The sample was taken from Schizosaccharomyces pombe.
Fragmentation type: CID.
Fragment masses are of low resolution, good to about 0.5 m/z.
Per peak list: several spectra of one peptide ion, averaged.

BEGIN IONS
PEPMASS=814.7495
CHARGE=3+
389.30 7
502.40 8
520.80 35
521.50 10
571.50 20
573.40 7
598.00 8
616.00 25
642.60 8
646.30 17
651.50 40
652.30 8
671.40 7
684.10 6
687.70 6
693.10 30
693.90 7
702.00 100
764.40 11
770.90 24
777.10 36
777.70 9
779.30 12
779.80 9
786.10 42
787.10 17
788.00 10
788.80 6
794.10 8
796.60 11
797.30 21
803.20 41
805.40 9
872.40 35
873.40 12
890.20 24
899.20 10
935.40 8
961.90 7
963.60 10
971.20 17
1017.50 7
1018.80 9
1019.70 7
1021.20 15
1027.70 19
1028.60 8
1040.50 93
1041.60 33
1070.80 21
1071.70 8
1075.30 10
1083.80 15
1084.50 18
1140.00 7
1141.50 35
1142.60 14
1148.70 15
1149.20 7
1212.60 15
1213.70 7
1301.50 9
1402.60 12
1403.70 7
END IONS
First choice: FHVDFPEPNFATPEQLALLEK (confidence 0.99)
Modified residues: none
Elemental formula: C115H168N26O33
Monoisotopic mass: 2441.2267 Da
Cleavages seen: 9 of 20
Source protein: Mitochondrial protein import protein mas5 (mas5, O74752)
Protein positions: 325-345
Residues the ladder does not order: F1-F5, P6-E7, P8-F10, P13-L16, E20-K21
Assignments: 702.00 [b12^2] | 1040.50 [y9] | 786.10 [y14^2] | 651.50 [b11^2] | 777.10 [y14-H2O^2] | 1141.50 [y10] | 872.40 [b7] | 520.80 [y9^2] | 1041.60 [y9 iso1] | 693.10 [b12-H2O^2] | 616.00 [b10^2] | 890.20 [y16-H2O^2] | 1070.80 [y19-H2O^2] | 571.50 [y10^2] | 1027.70 [b18^2] | 1084.50 [b19^2] | 646.30 [b5] | 971.20 [b17^2] | 1021.20 [y18-H2O^2] | 1212.60 [y11] | 1142.60 [y10 iso1] | 873.40 [b7 iso1] | 1402.60 [b12] | 899.20 [y16^2] | 1075.30 [b19-H2O^2] | 963.60 [y17-H2O^2] | 1301.50 [b11] | 935.40 [b16^2] | 598.00 [y11-H2O^2] | 502.40 [y4] | 1403.70 [b12 iso1] | 1213.70 [y11 iso1] | 389.30 [y3] | 671.40 [y12-H2O^2] | 573.40 [y5] | 961.90 [b17-H2O^2]